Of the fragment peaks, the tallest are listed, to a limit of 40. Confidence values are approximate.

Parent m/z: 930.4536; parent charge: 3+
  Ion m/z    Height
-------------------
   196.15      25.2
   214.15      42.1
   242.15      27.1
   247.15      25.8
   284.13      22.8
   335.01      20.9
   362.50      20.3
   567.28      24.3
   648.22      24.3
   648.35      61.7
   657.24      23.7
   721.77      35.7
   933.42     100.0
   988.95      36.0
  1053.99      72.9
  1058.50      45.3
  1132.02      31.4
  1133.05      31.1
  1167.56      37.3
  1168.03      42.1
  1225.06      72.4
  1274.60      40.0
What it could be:
  QLVDAGVLQPGEAANDDRDFENLFR (prob. 90%)
Molecular formula: C120H185N35O42
Calculated monoisotopic mass: 2788.3416 Da
Precursor error: -1.0 ppm
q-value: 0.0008
Source protein: SAC domain-containing protein (ASPBRDRAFT_55882, A0A1L9UHU8)
Organism: Aspergillus brasiliensis
Precursor neutral mass: 2788.339 Da
Interpreted peaks:
y16^2 933.42
y18^2 +LQ 1053.99
y20^2 +GV 1132.02
y21^2 +A 1167.56
y22^2 +D 1225.06
y23^2 +V 1274.60
b2 +QL 242.15
y17-NH3^2 988.95
b6-NH3 567.28
a2 214.15

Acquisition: The origin of the sample is Aspergillus brasiliensis CBS 101740. The sample: strain: CBS 101740; material: conidia; treatment: untreated control; dose: 0 J/cm2. Protease: trypsin. Mass spectrometer: Q Exactive HF.